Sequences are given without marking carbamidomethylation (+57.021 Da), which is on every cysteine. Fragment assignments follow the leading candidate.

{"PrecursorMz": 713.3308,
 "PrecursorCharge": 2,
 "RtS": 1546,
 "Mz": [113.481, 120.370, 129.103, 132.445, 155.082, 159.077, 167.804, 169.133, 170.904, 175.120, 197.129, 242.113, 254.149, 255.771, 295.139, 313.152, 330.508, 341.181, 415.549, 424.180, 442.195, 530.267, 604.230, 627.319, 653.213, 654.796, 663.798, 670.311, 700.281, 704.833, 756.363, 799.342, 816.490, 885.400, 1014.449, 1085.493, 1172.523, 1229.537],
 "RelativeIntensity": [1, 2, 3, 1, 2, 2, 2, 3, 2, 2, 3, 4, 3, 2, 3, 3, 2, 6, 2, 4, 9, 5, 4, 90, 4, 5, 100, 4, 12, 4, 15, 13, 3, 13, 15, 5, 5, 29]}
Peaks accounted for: {"y1 +R": 175.12, "y6": 530.27, "y7 +P": 627.32, "y8 +E": 756.36, "y9 +E": 885.40, "y10 +E": 1014.45, "y11 +A": 1085.49, "y12 +S": 1172.52, "y13 +G": 1229.54, "y14 2+ +P": 663.80, "b2 +VP": 197.13, "b3 +G": 254.15, "b4 +S": 341.18, "b7 +AEE": 670.31, "b8 +E": 799.34, "y14-H2O 2+": 654.80, "a2": 169.13, "parent-NH3 2+": 704.83, "PG internal": 155.08, "SA internal": 159.08, "PGS internal": 242.11, "PGSA internal": 313.15, "PGSAE internal": 442.20}
Top candidate: VPGSAEEEPPSGGGR
Reliability: 0.99
Also possible: none
Mods: none | Precursor error: -4.3 ppm | Share of listed intensity explained: 88% | Bond coverage: 10 of 14 | Protein: Intron Large complex component GCFC2 (GCFC2, P16383) | Residues: 37-51 | Taxon: Homo sapiens | Measured neutral mass: 1424.647 Da | Residues whose order the peaks leave open: P10-G14

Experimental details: Species of origin: Homo sapiens. Fragmentation was done with HCD.